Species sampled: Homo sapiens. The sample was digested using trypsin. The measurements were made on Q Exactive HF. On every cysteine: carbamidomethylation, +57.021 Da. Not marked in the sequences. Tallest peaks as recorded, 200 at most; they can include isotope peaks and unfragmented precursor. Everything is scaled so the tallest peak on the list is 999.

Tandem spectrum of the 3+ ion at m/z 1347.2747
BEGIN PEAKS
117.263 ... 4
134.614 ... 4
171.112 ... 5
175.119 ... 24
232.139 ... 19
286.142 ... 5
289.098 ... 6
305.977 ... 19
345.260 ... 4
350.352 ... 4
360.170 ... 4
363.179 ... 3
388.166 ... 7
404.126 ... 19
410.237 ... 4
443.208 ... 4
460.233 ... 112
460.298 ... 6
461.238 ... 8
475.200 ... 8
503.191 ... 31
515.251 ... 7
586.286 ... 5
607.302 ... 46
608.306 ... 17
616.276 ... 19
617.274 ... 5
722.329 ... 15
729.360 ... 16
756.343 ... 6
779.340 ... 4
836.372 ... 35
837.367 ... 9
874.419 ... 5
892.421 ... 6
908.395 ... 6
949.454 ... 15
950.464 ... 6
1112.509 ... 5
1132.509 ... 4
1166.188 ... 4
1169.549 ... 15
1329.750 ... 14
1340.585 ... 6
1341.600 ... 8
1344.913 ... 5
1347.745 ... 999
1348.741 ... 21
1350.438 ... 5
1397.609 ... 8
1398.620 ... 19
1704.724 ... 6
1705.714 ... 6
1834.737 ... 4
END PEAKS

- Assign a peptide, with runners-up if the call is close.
  DCAGVILYSAECATQVALDGIQCFGGNGYINDFPMGR (0.99)

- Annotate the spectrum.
  y1 +R (175.119), y2 +G (232.139), y3 +M (363.179), y4 +P (460.233), y5 +F (607.302), y6 +D (722.329), y7 +N (836.372), y8 +I (949.454), y9 +Y (1112.509), y10 +G (1169.549), y15 (1704.724), b4 (404.126), b5 +V (503.191), b6 +I (616.276), b7 +L (729.360), b8 +Y (892.421), y4-NH3 (443.208), b8-H2O (874.419), precursor-NH3 3+ (1341.600), internal VA (171.112), internal QC (289.098), internal CAGV (388.166), y4 13C (461.238), y5 13C (608.306), b6 13C (617.274), y8 13C (950.464), y15 13C (1705.714)

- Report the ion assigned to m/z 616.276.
  Ion b6 is the peak at m/z 616.276: the first 6 residues (DCAGVI), charge 1+.

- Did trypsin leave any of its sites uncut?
  Missed sites: 0.

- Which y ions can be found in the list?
  y1, y2, y3, y4, y5, y6, y7, y8, y9, y10 and y15.